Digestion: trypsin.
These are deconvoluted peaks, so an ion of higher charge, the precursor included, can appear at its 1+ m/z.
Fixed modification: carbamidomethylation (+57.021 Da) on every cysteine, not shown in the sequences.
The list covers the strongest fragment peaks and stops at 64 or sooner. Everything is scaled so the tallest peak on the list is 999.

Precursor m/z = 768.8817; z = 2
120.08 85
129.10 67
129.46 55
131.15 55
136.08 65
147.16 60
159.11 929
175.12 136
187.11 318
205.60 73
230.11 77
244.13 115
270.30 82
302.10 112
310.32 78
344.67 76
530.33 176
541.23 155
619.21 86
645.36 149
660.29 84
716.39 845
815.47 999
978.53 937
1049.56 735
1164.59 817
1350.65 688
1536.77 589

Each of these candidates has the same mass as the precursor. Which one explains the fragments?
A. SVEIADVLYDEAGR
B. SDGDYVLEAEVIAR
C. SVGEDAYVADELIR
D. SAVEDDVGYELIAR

Answer: C
b and y ions that find a matching peak: 3 for A, 1 for B, 11 for C and 1 for D.

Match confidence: firm
Annotation: 136.08 is imm(Y), 159.11 is a_2, 175.12 is y_1, 187.11 is b_2, 244.13 is b_3, 302.10 is internal-GED, 530.33 is y_4, 541.23 is b_6-H2O, 645.36 is y_5, 716.39 is y_6, 815.47 is y_7, 978.53 is y_8, 1049.56 is y_9, 1164.59 is y_10, 1350.65 is y_12